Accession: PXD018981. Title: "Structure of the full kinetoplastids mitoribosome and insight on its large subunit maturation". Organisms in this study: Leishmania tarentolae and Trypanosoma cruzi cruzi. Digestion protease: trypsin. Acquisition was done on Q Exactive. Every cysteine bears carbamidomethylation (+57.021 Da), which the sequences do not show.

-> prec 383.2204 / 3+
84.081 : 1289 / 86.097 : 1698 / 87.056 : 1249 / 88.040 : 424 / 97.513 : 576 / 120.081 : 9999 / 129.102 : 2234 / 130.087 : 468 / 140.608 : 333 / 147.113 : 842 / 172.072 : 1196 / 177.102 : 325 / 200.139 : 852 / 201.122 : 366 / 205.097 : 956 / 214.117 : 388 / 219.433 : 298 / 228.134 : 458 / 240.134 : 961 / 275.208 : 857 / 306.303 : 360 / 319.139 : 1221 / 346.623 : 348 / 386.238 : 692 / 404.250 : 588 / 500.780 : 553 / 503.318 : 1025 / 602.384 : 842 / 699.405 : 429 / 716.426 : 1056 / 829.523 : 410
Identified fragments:
m/z 147.113: y1
m/z 275.208: y2
m/z 404.250: y3
m/z 503.318: y4
m/z 602.384: y5
m/z 716.426: y6
m/z 205.097: b2
m/z 319.139: b3
m/z 129.102: y1-H2O
m/z 130.087: y1-NH3
m/z 386.238: y3-H2O
m/z 699.405: y6-NH3
m/z 177.102: a2
m/z 172.072: int(GN)
m/z 200.139: int(NI-CO)
m/z 214.117: int(NV)
m/z 228.134: int(NI)
m/z 84.081: immonium K-NH3
m/z 86.097: immonium L/I
m/z 87.056: immonium N
m/z 120.081: immonium F
Best candidate: FGNINVVEKK, 99%
Modifications: none
Molecular formula: C52H86N14O15
Theoretical neutral mass: 1146.6397 Da
Intensity explained: 86%
Observed mass: 1146.639 Da
Stretches of unproven order: F1-G2